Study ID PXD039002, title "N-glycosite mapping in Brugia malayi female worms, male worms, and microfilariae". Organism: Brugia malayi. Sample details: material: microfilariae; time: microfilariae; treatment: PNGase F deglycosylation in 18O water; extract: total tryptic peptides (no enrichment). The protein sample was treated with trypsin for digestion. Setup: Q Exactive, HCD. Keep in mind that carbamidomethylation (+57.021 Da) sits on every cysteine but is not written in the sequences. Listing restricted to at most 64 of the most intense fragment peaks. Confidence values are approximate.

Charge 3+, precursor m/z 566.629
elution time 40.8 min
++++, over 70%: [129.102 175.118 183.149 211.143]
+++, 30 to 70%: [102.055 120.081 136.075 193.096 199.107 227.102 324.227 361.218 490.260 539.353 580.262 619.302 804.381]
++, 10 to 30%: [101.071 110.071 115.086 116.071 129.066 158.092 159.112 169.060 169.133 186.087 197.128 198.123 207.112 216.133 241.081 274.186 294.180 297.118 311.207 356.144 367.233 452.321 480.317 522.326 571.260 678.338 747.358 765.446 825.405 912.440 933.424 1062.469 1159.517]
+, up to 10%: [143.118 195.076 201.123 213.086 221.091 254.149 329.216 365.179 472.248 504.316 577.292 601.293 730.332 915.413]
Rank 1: SKPIIPEEGQEESVR [95%]
Modified residues: none
Elemental formula: C72H120N20O27
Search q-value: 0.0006
Protein match: BMA-ZYX-1 (Bma-zyx-1, A0A7I4KHH8)
Position in protein: 139-153
Termini: one end was not made by the enzyme
Order not fixed by the main ion series: S1-K2, P3-I5
Matched peaks: 175.118 [y1] | 274.186 [y2] | 361.218 [y3] | 490.260 [y4] | 619.302 [y5] | 747.358 [y6] | 804.381 [y7] | 933.424 [y8] | 1062.469 [y9] | 1159.517 [y10] | 580.262 [y10^2] | 216.133 [b2] | 539.353 [b5] | 765.446 [b7] | 158.092 [y1-NH3] | 472.248 [y4-H2O] | 601.293 [y5-H2O] | 730.332 [y6-NH3] | 365.179 [y6-H2O^2] | 915.413 [y8-H2O] | 571.260 [y10-H2O^2] | 198.123 [b2-H2O] | 199.107 [b2-NH3] | 522.326 [b5-NH3] | 324.227 [int PII] | 356.144 [int PEE] | 452.321 [int KPII] | 101.071 [Imm-Q] | 102.055 [Imm-E]